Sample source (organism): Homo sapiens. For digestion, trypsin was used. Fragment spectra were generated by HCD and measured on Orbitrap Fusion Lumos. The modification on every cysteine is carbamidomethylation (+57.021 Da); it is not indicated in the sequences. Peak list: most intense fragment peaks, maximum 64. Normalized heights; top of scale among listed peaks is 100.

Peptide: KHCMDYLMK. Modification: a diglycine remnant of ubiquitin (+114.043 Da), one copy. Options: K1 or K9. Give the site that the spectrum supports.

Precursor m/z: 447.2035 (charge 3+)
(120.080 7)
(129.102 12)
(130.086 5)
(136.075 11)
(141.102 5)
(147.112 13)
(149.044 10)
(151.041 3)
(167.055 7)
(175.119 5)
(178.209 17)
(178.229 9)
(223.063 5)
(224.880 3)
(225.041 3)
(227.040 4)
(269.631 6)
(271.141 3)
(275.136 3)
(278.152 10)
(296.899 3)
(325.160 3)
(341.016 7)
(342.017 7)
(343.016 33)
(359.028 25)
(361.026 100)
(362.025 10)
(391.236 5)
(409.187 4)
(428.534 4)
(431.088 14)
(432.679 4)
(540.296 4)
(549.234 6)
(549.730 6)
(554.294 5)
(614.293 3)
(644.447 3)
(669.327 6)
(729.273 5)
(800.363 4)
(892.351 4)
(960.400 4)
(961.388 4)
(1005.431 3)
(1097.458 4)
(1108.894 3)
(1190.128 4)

It is on K1, making the peptide K[GG]HCMDYLMK. The ions y1 at 147.112, y2 at 278.152 and y5 at 669.327 fit K1 and not K9.

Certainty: 0.99
Explained peaks: 147.112 [y1]; 278.152 [y2]; 391.236 [y3]; 554.294 [y4]; 669.327 [y5]; 800.363 [y6]; 960.400 [y7]; 1097.458 [y8]; 549.234 [y8++]; 129.102 [y1-H2O]; 130.086 [y1-NH3]; 136.075 [imm. Y]; 549.730 [y8++ isotope]